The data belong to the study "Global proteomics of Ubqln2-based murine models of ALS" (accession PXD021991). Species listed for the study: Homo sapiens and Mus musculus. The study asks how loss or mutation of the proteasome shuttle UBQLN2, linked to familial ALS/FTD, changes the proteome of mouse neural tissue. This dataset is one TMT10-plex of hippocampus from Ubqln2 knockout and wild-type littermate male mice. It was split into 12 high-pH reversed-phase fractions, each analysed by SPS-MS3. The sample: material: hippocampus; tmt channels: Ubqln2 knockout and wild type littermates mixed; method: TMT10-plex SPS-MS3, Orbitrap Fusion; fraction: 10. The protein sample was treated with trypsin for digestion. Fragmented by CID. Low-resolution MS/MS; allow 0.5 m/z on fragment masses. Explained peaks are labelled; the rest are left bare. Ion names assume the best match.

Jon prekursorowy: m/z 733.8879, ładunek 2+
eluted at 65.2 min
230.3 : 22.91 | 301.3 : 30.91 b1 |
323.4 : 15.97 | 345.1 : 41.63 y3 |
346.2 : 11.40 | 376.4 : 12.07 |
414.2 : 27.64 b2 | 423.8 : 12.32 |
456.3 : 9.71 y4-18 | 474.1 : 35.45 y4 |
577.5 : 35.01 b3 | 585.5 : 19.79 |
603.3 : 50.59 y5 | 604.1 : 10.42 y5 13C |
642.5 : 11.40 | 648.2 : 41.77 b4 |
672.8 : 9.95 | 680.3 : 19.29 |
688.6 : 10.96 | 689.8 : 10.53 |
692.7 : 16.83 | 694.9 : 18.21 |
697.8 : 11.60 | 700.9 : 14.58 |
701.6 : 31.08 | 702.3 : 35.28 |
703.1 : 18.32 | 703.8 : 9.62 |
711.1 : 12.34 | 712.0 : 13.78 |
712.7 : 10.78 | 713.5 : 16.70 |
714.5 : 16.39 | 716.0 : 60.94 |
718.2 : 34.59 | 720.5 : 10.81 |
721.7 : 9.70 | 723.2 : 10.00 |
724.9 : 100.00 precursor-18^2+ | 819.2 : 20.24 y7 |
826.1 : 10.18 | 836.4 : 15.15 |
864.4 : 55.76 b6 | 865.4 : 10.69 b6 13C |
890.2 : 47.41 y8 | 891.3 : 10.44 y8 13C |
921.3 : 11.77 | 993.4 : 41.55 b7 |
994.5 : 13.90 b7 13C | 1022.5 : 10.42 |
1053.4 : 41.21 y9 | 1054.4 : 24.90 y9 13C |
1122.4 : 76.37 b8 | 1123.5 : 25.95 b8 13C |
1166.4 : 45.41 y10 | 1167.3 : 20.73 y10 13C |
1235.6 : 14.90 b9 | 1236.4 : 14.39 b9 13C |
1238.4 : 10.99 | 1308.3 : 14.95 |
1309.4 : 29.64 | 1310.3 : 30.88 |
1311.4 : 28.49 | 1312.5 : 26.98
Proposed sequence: [TMT6plex]-ALYASEEEIGR 99%
Modified residues: a TMT 6/10/11-plex tag on the N-terminus; Formula: C61[13C]4H104N15[15N]O22; Intensity explained: 55%; Bonds covered: 8 of 10; Precursor neutral mass: 1465.761 Da; Specificity: one end was not made by the enzyme; Order not shown by the fragments: S5-E6, G10-R11